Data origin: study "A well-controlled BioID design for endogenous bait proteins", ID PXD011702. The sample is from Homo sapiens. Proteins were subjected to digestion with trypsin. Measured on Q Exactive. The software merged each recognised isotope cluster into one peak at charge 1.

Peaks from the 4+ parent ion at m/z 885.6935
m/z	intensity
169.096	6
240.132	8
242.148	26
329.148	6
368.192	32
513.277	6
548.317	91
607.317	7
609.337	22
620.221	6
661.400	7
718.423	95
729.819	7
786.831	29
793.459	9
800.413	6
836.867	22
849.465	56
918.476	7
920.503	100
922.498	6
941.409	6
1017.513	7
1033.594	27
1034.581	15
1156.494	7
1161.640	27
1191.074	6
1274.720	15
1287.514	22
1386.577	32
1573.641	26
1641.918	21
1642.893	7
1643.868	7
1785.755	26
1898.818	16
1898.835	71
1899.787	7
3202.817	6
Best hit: LQVEHPC[+119.0041]TEMVADVNLPAAQLQIAMGIPLYR
ID confidence: 0.85
Competing matches: something else (prob. 0.15)
Molecular formula: C154H251N41O46S4 | Explained intensity: 80% | Bonds covered: 15 of 30 | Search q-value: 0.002 | Protein's organism: Homo sapiens | Observed mass: 3538.745 Da | Residues whose order the peaks leave open: L1-Q2, V3-H5, P6-M10, A12-D13, V14-N15, P17-Q20, P28-R31
Fragment matches: 169.096 is internal PA; 240.132 is internal PAA; 242.148 is b2; 368.192 is internal PAAQ; 548.317 is y4; 607.317 is b5; 609.337 is internal PAAQLQ; 661.400 is y5; 718.423 is y6; 786.831 is b13^2; 849.465 is y7; 920.503 is y8; 941.409 is b16-NH3^2; 1033.594 is y9; 1161.640 is y10; 1274.720 is y11; 1287.514 is b10; 1386.577 is b11; 1641.918 is y15; 1785.755 is b15; 1898.835 is b16